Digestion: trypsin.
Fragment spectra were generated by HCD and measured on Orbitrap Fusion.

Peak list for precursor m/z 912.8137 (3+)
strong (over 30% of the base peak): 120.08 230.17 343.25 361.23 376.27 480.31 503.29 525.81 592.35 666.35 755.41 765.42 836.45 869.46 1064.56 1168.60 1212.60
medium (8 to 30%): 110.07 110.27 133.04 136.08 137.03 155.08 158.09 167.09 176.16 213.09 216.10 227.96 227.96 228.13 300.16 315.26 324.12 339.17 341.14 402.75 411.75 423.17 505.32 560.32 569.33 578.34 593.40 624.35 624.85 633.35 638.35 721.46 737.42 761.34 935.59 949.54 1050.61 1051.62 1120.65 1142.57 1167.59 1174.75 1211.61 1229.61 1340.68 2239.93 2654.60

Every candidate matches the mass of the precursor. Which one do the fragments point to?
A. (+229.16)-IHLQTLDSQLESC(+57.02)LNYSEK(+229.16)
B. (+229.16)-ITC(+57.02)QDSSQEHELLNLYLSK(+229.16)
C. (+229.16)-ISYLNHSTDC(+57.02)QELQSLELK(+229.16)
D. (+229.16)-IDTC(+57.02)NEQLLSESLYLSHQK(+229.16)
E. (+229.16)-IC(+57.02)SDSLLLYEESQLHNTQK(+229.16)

Answer: A ((+229.16)-IHLQTLDSQLESC(+57.02)LNYSEK(+229.16)). For the b and y ions, the match counts are 18 for A, 2 for B, 2 for C, 2 for D and 3 for E.

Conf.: 0.99
Fragment assignments: 376.27 is y1, 505.32 is y2, 592.35 is y3, 755.41 is y4, 869.46 is y5, 1142.57 is y7, 1229.61 is y8, 343.25 is b1, 480.31 is b2, 593.40 is b3, 721.46 is b4, 361.23 is b4(2+), 411.75 is b5(2+), 935.59 is b6, 1050.61 is b7, 525.81 is b7(2+), 569.33 is b8(2+), 633.35 is b9(2+), 402.75 is b5-H2O(2+), 560.32 is b8-H2O(2+), 624.35 is b9-H2O(2+), 315.26 is a1, 216.10 is int SQ, 228.13 is int LN, 110.07 is imm(H), 133.04 is imm(C(cam)), 136.08 is imm(Y), 230.17 is cleaved tag, 624.85 is b9-H2O(2+) 13C, 1051.62 is b7 13C